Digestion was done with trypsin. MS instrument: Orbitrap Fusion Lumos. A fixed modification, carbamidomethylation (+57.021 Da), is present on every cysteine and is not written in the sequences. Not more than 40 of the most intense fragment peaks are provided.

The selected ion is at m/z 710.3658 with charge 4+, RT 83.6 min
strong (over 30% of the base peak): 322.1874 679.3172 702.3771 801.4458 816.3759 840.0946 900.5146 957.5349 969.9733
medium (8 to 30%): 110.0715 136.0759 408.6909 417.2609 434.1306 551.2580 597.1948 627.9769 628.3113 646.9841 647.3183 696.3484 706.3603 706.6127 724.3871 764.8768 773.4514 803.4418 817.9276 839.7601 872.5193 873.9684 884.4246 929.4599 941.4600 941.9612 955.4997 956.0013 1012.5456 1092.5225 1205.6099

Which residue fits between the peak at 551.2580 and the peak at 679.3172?
It works out to 128.0592, which fits glutamine (Q) (residue mass 128.0586).

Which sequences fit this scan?
FIRPGMVVGPQQHWLYLHQNDFR - 0.99

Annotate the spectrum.
110.0715: imm H | 136.0759: imm Y | 322.1874: y2 | 408.6909: y6^2 | 417.2609: b3 | 551.2580: y4 | 627.9769: y14^3 | 628.3113: y14^3 13C | 646.9841: y15^3 | 647.3183: y15^3 13C | 679.3172: y5 | 696.3484: y10^2 | 702.3771: b6 | 724.3871: b13^2 | 764.8768: y11^2 | 773.4514: a7 | 801.4458: b7 | 816.3759: y6 | 839.7601: b21^3 | 840.0946: b21^3 13C | 872.5193: a8 | 873.9684: b15^2 | 884.4246: y13-NH3^2 | 900.5146: b8 | 929.4599: y7 | 941.4600: y14^2 | 941.9612: y14^2 13C | 955.4997: b16^2 | 956.0013: b16^2 13C | 957.5349: b9 | 969.9733: y15^2 | 1092.5225: y8 | 1205.6099: y9